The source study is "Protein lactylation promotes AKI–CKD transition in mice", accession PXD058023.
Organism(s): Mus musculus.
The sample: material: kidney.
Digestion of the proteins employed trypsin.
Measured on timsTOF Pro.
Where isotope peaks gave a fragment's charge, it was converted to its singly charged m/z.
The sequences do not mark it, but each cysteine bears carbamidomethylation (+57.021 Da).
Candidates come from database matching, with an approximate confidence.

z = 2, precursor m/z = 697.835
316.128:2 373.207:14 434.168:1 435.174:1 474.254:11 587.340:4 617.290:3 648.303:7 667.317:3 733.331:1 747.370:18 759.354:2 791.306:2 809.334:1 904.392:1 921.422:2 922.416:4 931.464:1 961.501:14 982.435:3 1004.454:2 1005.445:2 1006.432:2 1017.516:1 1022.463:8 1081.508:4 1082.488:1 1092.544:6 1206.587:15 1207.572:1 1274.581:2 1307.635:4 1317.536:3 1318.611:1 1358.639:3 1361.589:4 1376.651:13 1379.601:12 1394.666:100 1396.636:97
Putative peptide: STNMK[hydroxyisobutyryl]CLTPEK, 90%
Modifications: hydroxyisobutyrylation on K5
Matched intensity: 56%
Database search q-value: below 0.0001
Protein: Coatomer subunit beta (Copb1, Q9JIF7)
Position in protein: 872-882
Measured neutral mass: 1393.655 Da
Order not shown by the fragments: P9-K11
Peak labels:
1394.67 → prec
747.37 → y6
1206.59 → y9
961.50 → y7
373.21 → y3
474.25 → y4
1022.46 → b8
648.30 → b5
1092.54 → y8
587.34 → y5
1307.64 → y10
1004.45 → b8-H2O
921.42 → b7
1005.45 → b8-NH3
791.31 → b6-NH3
904.39 → b7-NH3
434.17 → b4